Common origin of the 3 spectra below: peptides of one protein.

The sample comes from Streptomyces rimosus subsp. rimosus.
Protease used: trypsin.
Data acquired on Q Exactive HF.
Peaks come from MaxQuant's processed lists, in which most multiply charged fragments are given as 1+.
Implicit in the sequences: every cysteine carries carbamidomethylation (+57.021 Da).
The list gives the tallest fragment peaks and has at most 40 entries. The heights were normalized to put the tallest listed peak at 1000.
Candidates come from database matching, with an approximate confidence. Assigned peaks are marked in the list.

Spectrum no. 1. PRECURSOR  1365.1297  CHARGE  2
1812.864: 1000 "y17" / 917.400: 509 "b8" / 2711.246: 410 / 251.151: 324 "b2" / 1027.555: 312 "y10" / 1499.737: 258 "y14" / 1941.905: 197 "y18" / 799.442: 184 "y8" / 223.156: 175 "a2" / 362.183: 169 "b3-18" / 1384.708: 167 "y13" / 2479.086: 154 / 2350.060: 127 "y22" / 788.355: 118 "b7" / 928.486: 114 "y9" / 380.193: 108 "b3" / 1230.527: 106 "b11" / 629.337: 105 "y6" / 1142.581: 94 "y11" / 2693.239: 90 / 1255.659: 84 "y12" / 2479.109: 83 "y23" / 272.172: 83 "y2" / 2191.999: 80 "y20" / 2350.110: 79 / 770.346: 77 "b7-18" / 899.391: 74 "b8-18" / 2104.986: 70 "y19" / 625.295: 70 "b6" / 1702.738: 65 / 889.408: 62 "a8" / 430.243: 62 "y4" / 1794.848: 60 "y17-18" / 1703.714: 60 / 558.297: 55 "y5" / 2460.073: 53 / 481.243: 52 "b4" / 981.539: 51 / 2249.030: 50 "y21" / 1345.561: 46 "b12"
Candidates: {"HLETGSYEPTDDELDVEGLAQSAPR": "99%"}

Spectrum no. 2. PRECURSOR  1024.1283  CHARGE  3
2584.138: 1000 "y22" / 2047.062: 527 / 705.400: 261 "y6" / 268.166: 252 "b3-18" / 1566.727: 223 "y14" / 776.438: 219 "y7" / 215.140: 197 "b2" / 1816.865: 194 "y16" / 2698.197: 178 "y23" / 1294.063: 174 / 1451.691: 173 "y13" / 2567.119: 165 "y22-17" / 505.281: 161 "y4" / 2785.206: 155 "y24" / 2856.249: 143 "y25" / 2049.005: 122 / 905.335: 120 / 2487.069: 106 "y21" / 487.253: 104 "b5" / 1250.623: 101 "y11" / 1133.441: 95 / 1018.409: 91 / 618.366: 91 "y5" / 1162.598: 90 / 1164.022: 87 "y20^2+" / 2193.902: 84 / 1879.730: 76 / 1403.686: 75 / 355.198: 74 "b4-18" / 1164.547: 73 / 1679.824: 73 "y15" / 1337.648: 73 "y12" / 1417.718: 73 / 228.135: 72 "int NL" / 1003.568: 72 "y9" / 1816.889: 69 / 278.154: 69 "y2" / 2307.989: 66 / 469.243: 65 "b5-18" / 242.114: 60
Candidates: {"ITASNPCSEYMHLDNSSCNLASLNLMK": "99%"}

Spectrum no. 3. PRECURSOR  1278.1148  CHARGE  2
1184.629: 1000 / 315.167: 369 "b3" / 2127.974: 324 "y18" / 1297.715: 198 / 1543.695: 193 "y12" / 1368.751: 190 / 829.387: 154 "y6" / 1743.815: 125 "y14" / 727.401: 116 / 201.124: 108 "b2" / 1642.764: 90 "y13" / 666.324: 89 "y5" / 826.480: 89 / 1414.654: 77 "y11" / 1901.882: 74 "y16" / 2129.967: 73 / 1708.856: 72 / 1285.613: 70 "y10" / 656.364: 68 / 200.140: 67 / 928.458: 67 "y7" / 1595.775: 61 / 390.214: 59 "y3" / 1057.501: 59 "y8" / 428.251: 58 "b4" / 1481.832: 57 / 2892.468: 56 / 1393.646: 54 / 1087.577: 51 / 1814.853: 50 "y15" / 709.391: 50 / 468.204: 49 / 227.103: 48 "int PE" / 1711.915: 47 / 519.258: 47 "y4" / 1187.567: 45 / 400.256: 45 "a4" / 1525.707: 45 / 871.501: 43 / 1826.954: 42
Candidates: {"TVNLPESATVEEVEEVYFEGWK": "99%"}

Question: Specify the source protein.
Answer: Vitamin B12-dependent ribonucleotide reductase (nrdJ, A0ABY3YX39).

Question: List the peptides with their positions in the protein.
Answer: ITASNPCSEYMHLDNSSCNLASLNLMK (360-386), TVNLPESATVEEVEEVYFEGWK (667-688), HLETGSYEPTDDELDVEGLAQSAPR (862-886).

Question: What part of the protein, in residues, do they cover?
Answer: Residues covered: 74; residues in the protein: 958; coverage: 8%.